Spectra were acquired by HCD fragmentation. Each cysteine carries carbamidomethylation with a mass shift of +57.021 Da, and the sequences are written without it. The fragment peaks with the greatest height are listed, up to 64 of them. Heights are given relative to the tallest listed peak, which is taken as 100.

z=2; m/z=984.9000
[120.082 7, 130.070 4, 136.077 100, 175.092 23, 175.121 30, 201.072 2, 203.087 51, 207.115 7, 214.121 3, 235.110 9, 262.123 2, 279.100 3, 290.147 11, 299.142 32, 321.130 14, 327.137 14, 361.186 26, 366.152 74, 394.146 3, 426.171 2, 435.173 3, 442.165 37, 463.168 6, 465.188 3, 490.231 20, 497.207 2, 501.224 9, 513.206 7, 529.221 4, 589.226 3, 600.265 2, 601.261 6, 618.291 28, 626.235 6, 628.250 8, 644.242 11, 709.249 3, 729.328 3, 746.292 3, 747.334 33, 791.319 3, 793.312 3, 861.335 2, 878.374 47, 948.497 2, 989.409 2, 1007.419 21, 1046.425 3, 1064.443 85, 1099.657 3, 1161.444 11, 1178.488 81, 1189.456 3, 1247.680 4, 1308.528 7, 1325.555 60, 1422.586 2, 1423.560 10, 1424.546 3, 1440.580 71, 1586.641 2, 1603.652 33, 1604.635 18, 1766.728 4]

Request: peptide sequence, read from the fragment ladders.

The precursor at m/z 984.9000 with charge 2+ has a neutral mass of 1967.785 Da.

y fragments, read from the C-terminus, starting with one water and one proton (19.018):
y1 175.121: +156.103 = R
y2 290.147: +115.026 = D
y3 361.186: +71.039 = A
y4 490.231: +129.045 = E
y5 618.291: +128.060 = Q
y6 747.334: +129.043 = E
y7 878.374: +131.040 = M
y8 1007.419: +129.045 = E
y9 1064.443: +57.024 = G
y10 1178.488: +114.045 = N
y11 1325.555: +147.067 = F
y12 1440.580: +115.025 = D
y13 1603.652: +163.072 = Y
y14 1766.728: +163.076 = Y
Remaining mass between the last y ion and MH+: 202.06 = tentatively A + M, or D + S, order unknown

Start at 1.007 (a proton) and follow the b series from the N-terminus:
b2 203.087: +202.080 = tentatively A + M, or T + T, order unknown
b3 366.152: +163.065 = Y
b4 529.221: +163.069 = Y
b5 644.242: +115.021 = D
b6 791.319: +147.077 = F

That gives {202.080}YYDFNGEMEQEADR; these steps do not settle the rest.

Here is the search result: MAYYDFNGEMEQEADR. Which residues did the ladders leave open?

- MA: calculated 202.078, observed 202.080
Whole peptide: calculated 1967.767 Da, measured 1967.785.

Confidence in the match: 0.99
What each peak is: F immonium (120.082); Y immonium (136.077); a2 (175.092); y1 (175.121); b2 (203.087); internal-AY-28 (207.115); internal-AY (235.110); internal-FN (262.123); internal-YD (279.100); y2 (290.147); internal-YY-28 (299.142); internal-YY (327.137); y3 (361.186); b3 (366.152); internal-YDF (426.171); internal-YYD (442.165); y4 (490.231); a4 (501.224); internal-AYYD (513.206); b4 (529.221); y5-17 (601.261); y5 (618.291); b5-18 (626.235); b5 (644.242); y6-18 (729.328); y6 (747.334); b6 (791.319); y7 (878.374); y8-18 (989.409); y8 (1007.419); y9-18 (1046.425); y9 (1064.443); y10 (1178.488); y11-17 (1308.528); y11 (1325.555); y12-18 (1422.586); y12-17 (1423.560); y12 (1440.580); y13 (1603.652); y14 (1766.728)